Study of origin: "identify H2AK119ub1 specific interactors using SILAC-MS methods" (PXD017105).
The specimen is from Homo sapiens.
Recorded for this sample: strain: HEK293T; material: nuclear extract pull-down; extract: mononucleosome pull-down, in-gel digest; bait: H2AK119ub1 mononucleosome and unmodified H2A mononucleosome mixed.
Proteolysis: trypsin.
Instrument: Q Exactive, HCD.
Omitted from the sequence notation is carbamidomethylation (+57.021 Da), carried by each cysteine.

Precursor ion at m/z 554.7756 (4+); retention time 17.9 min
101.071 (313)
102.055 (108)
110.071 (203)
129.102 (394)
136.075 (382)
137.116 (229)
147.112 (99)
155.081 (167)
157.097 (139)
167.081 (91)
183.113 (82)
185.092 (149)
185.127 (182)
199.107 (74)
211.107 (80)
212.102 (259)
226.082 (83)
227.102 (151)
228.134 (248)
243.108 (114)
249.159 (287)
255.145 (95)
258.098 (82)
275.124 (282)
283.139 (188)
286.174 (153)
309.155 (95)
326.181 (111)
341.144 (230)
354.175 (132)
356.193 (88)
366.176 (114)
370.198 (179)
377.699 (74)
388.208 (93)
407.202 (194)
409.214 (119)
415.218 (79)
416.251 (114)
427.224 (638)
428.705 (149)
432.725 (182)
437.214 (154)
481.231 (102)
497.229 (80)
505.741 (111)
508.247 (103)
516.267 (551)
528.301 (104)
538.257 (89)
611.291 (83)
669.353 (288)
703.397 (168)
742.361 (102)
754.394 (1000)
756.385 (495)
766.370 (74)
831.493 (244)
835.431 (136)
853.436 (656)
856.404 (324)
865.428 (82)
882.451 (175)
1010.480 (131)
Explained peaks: 185.127 (y1+), 427.224 (y3+), 669.353 (y5+), 756.385 (y6+), 853.436 (y7+), 275.124 (b2+), 388.208 (b3+), 516.267 (b4+), 742.361 (b6+), 856.404 (b7+), 428.705 (b7++), 1010.480 (b9+), 505.741 (b9++), 611.291 (b12++), 409.214 (y3-H2O+), 538.257 (y4-H2O+), 835.431 (y7-H2O+), 370.198 (b3-H2O+), 497.229 (b9-NH3++), 212.102 (internal GPG), 283.139 (internal PGGA), 309.155 (internal PGPG), 341.144 (internal PEN), 354.175 (internal PGGAA), 366.176 (internal NPGP), 437.214 (internal PGPGGA), 101.071 (Imm-Q), 102.055 (Imm-E), 110.071 (Imm-H)
Proposed sequence: HHLQPENPGPGGAAPSLEQNR[+10.0083]
Posterior probability: 99%
Modifications: a heavy SILAC label on R21; Monoisotopic mass: 2215.0758 Da; Share of listed intensity explained: 52%; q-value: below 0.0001; From protein: Ribosomal RNA processing protein 1 homolog B (RRP1B, Q14684); Measured neutral mass: 2215.073 Da